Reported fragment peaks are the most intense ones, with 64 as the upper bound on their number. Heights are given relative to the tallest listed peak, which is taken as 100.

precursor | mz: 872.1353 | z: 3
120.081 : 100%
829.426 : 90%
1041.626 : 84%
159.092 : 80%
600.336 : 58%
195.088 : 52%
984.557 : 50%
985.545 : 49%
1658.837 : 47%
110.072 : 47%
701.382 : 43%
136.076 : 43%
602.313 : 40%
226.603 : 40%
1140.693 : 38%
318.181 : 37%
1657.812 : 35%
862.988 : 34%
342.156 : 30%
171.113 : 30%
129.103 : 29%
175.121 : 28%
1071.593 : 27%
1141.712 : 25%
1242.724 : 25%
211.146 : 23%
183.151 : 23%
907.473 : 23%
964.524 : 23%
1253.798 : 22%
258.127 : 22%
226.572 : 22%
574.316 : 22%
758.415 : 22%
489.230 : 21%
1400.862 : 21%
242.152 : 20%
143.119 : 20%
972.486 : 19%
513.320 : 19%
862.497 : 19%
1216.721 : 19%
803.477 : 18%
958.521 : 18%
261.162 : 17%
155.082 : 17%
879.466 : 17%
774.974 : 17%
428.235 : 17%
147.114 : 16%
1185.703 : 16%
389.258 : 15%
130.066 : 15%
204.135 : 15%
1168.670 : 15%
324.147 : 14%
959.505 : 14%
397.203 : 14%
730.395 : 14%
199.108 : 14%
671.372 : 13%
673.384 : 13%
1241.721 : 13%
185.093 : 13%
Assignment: GLAWLFLGVPTSSSLLYKEEFEK
Match confidence: moderate, 80%
Close rivals: nothing close
Labelled peaks:
120.081 : 100% <immonium F>
829.426 : 90% <y14²⁺>
1041.626 : 84% <?>
159.092 : 80% <immonium W>
600.336 : 58% <?>
195.088 : 52% <?>
984.557 : 50% <?>
985.545 : 49% <?>
1658.837 : 47% <?>
110.072 : 47% <?>
701.382 : 43% <?>
136.076 : 43% <immonium Y>
602.313 : 40% <?>
226.603 : 40% <?>
1140.693 : 38% <?>
318.181 : 37% <internal FLG>
1657.812 : 35% <y14>
862.988 : 34% <?>
342.156 : 30% <?>
171.113 : 30% <b2>
129.103 : 29% <y1-H2O>
175.121 : 28% <?>
1071.593 : 27% <?>
1141.712 : 25% <?>
1242.724 : 25% <?>
211.146 : 23% <?>
183.151 : 23% <?>
907.473 : 23% <y16²⁺>
964.524 : 23% <?>
1253.798 : 22% <?>
258.127 : 22% <?>
226.572 : 22% <?>
574.316 : 22% <?>
758.415 : 22% <?>
489.230 : 21% <?>
1400.862 : 21% <?>
242.152 : 20% <b3>
143.119 : 20% <a2>
972.486 : 19% <y7>
513.320 : 19% <?>
862.497 : 19% <?>
1216.721 : 19% <?>
803.477 : 18% <?>
958.521 : 18% <b18-H2O²⁺>
261.162 : 17% <?>
155.082 : 17% <?>
879.466 : 17% <?>
774.974 : 17% <?>
428.235 : 17% <b4>
147.114 : 16% <y1>
1185.703 : 16% <?>
389.258 : 15% <?>
130.066 : 15% <y2-NH3²⁺>
204.135 : 15% <?>
1168.670 : 15% <?>
324.147 : 14% <?>
959.505 : 14% <?>
397.203 : 14% <?>
730.395 : 14% <?>
199.108 : 14% <?>
671.372 : 13% <?>
673.384 : 13% <?>
1241.721 : 13% <?>
185.093 : 13% <?>

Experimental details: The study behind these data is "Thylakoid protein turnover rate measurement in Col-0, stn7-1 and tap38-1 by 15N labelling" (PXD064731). organism=Arabidopsis thaliana. Sample details: strain: Col-0; genotype: wild type; treatment: 15N metabolic labelling. The digesting enzyme was trypsin. Instrument and fragmentation method: Orbitrap Exploris 240, HCD.